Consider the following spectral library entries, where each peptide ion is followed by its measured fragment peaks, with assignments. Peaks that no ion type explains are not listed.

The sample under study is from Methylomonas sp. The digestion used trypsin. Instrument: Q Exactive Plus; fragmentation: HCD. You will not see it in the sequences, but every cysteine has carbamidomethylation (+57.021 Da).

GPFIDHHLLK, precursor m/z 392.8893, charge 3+
110.072 54 imm(H)
120.081 96 imm(F)
127.087 100 a2
129.103 47 y1-H2O
130.087 49 y1-NH3
147.113 47 y1
155.082 38 b2
217.134 13 PF-CO internal
223.156 7 HL-CO internal
233.165 33 FI-CO internal
245.129 7 PF internal
251.151 18 HL internal
253.094 8 DH internal
255.673 8 y4²⁺
260.198 16 y2
261.159 4 FI internal
275.125 13 HH internal
324.203 11 y5²⁺
366.177 5 IDH internal
373.283 7 y3
381.717 6 y6²⁺
388.207 5 HHL internal
390.152 17 DHH internal
429.251 4 y7-H2O²⁺
438.260 7 y7²⁺
473.238 5 PFID internal
501.293 4 HHLL internal
503.235 17 IDHH internal
510.340 14 y4
511.793 4 y8²⁺
647.401 9 y5
762.426 17 y6
Posterior probability: 99%

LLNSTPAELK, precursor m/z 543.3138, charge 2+
102.055 6 imm(E)
129.102 26 y1-H2O
130.086 12 y1-NH3
141.102 8 PA-CO internal
147.113 15 y1
169.097 15 PA internal
199.181 100 a2
202.082 7 NS internal
227.175 24 b2
228.134 9 LN internal
260.197 17 y2
270.145 6 TPA internal
298.139 40 PAE internal
371.227 9 y3-H2O
389.240 8 y3
399.187 7 TPAE internal
411.226 17 b4-NH3
539.315 4 y5-H2O
557.330 65 y5
658.375 10 y6
745.408 18 y7
842.431 11 y8-NH3
859.452 43 y8
972.539 6 y9
Posterior probability: 99%

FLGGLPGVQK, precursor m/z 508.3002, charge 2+
101.071 3 imm(Q)
120.081 100 imm(F)
127.087 3 PG-CO internal
129.103 8 y1-H2O
130.087 3 y1-NH3
143.118 4 LG-CO internal
147.113 5 y1
155.082 7 PG internal
171.113 2 LG internal
228.134 6 VQ internal
233.165 44 a2
254.150 11 PGV internal
257.161 6 y2-H2O
258.144 8 y2-NH3
261.160 7 b2
275.171 8 y2
374.240 2 y3
382.208 14 PGVQ internal
431.263 3 y4
511.292 2 y5-NH3
528.315 46 y5
641.401 2 y6
698.418 2 y7
755.441 20 y8
868.522 2 y9
Posterior probability: 99%